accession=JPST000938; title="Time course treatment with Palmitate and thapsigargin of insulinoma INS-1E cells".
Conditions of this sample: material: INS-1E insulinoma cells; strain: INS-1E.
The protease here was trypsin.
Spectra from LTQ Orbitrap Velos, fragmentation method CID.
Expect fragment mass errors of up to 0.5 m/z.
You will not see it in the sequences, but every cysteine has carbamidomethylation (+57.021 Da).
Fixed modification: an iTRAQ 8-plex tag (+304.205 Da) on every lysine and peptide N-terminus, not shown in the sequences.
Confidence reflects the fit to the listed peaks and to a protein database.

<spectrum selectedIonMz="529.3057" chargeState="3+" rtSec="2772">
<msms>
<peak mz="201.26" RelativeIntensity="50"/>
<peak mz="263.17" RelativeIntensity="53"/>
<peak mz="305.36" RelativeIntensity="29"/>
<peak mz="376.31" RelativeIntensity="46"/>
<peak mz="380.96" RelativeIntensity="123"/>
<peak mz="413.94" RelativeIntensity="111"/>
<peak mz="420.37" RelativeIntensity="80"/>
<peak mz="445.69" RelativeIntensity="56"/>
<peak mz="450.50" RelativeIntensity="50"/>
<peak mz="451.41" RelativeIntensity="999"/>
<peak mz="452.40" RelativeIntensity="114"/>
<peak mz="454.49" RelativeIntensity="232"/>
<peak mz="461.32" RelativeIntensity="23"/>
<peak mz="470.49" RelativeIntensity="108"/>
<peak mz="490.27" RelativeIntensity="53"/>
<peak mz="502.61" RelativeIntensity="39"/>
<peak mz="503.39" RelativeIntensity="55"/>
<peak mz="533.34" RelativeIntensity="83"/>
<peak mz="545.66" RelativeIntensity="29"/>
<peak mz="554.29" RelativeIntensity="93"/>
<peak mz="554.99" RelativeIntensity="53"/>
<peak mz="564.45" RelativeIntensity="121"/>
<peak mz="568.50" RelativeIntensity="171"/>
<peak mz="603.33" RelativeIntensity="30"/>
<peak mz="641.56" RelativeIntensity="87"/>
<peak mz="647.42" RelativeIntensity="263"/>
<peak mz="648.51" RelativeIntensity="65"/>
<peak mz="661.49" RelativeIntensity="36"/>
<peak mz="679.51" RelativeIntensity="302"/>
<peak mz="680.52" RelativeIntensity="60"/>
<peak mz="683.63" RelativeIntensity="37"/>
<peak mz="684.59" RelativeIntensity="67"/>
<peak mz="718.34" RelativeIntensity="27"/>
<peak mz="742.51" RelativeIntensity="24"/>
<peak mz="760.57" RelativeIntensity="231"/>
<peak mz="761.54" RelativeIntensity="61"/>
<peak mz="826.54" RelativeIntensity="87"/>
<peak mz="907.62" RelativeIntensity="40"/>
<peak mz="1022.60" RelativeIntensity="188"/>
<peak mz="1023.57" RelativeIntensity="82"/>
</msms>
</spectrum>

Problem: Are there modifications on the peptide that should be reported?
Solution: Yes, this peptide carries oxidation on M5.

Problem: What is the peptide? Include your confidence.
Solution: DLNLM(ox)DIK
Chance of being right: 99%

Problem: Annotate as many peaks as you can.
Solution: {"380.96": "b4^2+", "413.94": "y4^2+", "420.37": "b1", "451.41": "y1", "452.40": "y1 isotope", "454.49": "b5^2+", "461.32": "y5-H2O^2+", "470.49": "y5^2+", "533.34": "b2", "564.45": "y2", "568.50": "b7^2+", "647.42": "b3", "648.51": "b3 isotope", "661.49": "y3-H2O", "679.51": "y3", "680.52": "y3 isotope", "742.51": "b4-H2O", "760.57": "b4", "761.54": "b4 isotope", "826.54": "y4", "907.62": "b5", "1022.60": "b6", "1023.57": "b6 isotope"}

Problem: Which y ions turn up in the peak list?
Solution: y1, y2, y3, y4 and y5.

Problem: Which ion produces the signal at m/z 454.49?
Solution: The m/z 454.49 peak is b5^2+, meaning the first 5 residues (DLNLM), charge 2+.